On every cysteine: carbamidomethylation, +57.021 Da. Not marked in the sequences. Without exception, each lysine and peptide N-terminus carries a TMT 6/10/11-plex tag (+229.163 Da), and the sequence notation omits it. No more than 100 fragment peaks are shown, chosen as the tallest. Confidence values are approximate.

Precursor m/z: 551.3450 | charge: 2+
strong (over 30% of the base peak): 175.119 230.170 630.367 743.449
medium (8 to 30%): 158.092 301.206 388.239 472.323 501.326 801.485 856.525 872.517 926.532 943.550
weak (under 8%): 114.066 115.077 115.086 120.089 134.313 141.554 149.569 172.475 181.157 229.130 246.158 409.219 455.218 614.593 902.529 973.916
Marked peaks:
175.12  y1
246.16  y2
472.32  y4
801.49  y7
301.21  b1
388.24  b2
501.33  b3
630.37  b4
743.45  b5
856.53  b6
158.09  y1-NH3
229.13  y2-NH3
230.17  intact tag
Proposed sequence: ASIELLAR
Probability correct: 0.99
Formula: C46[13C]4H89N12[15N]O14; Theoretical neutral mass: 1100.6756 Da; Precursor mass error: -0.2 ppm; Intensity explained: 77%; Cleavages seen: 7 of 7; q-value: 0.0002; Neutral mass: 1100.675 Da; Specificity: one end was not made by the enzyme

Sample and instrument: The analysed material came from Homo sapiens. Sample details: material: lysate mix of HEK293, K-562, HepG2 cells and placenta; method: kinobeads pull-down, TMT labelled. Proteolytic enzyme: trypsin.